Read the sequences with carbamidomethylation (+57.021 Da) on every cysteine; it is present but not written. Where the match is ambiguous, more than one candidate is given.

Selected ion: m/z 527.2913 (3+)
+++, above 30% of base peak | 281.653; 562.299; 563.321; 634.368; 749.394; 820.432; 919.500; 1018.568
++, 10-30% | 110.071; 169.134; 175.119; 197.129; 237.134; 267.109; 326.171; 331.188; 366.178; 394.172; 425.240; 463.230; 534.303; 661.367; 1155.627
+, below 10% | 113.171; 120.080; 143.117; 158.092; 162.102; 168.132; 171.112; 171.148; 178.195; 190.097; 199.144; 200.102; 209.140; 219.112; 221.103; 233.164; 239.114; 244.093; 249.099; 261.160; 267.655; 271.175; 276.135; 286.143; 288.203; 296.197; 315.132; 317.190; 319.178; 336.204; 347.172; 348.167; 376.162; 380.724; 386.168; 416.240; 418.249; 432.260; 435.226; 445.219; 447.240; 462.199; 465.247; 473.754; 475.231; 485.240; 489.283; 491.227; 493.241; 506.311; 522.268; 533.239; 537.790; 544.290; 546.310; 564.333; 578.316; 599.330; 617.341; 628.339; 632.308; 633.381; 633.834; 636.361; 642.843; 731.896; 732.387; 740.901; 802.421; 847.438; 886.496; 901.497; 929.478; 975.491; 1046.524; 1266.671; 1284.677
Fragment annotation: 110.071 -> imm. H | 120.080 -> imm. F | 143.117 -> internal-VA-CO | 158.092 -> y(1)-NH3 | 169.134 -> a(2) | 171.112 -> internal-VA | 171.148 -> internal-VV-CO | 175.119 -> y(1) | 197.129 -> b(2) | 199.144 -> internal-VV | 200.102 -> internal-AGA | 209.140 -> internal-HV-CO | 219.112 -> internal-AF | 233.164 -> internal-FL-CO | 237.134 -> internal-HV | 239.114 -> internal-EH-CO | 244.093 -> internal-DAG | 249.099 -> internal-EH-H2O | 261.160 -> internal-FL | 267.109 -> internal-EH | 271.175 -> y(2)-NH3 | 276.135 -> internal-GAF | 281.653 -> b(5)^2+ | 286.143 -> internal-VAD | 288.203 -> y(2) | 296.197 -> b(3) | 315.132 -> internal-ADAG | 326.171 -> internal-PVE | 331.188 -> b(6)^2+ | 336.204 -> internal-HVV | 347.172 -> internal-AGAF | 348.167 -> internal-VEH-H2O | 366.178 -> internal-VEH | 380.724 -> b(7)^2+ | 416.240 -> b(8)^2+ | 418.249 -> y(3)-NH3 | 425.240 -> b(4) | 463.230 -> internal-PVEH | 465.247 -> internal-VEHV | 473.754 -> b(9)^2+ | 489.283 -> y(4)-NH3 | 506.311 -> y(4) | 534.303 -> a(5) | 544.290 -> b(5)-H2O | 546.310 -> y(5)-NH3 | 562.299 -> b(5) | 578.316 -> y(11)^2+ | 617.341 -> y(6)-NH3 | 633.834 -> y(12)-H2O^2+ | 634.368 -> y(6) | 642.843 -> y(12)^2+ | 661.367 -> b(6) | 731.896 -> y(14)-H2O^2+ | 732.387 -> y(14)-NH3^2+ | 740.901 -> y(14)^2+ | 749.394 -> y(7) | 802.421 -> y(8)-H2O | 820.432 -> y(8) | 901.497 -> y(9)-H2O | 919.500 -> y(9) | 1018.568 -> y(10) | 1155.627 -> y(11) | 1266.671 -> y(12)-H2O | 1284.677 -> y(12)
Top candidate: [Dimethyl]-APVEHVVADAGAFLR
Confidence in the match: 0.90
PTMs: dimethylation on the N-terminus; Chemical formula: C72H114N20O20; Calculated mass: 1578.8518 Da; Precursor error: +0.2 ppm; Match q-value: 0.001; Source protein: RNA-binding protein NOB1 (Nob1, Q8BW10); Species: Mus musculus; Neutral mass: 1578.852 Da; Residues the ladder does not order: A10-G11, A12-F13

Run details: The material is from Mus musculus. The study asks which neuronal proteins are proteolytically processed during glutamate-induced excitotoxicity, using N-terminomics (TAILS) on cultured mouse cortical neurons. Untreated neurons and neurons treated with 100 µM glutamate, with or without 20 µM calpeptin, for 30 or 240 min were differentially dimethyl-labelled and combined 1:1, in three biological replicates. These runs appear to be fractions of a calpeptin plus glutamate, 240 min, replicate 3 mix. RIPA lysates, acetone precipitation, reduction/alkylation, light/heavy formaldehyde dimethylation, 1:1 mixing, trypsin digestion, polyglycerol-aldehyde negative selection of N-terminal peptides (TAILS), SDB-RPS desalting, fractionation, LC-MS/MS on LTQ-Orbitrap. Sample details: strain: C57BL/6; material: primary cortical neurons (embryonic, 7 days in vitro); medium: neurobasal medium with B27; extract: N-terminal peptide enrichment (TAILS); fraction: fraction 2. The peptides result from digestion with trypsin. Recorded with HCD fragmentation (instrument: LTQ Orbitrap).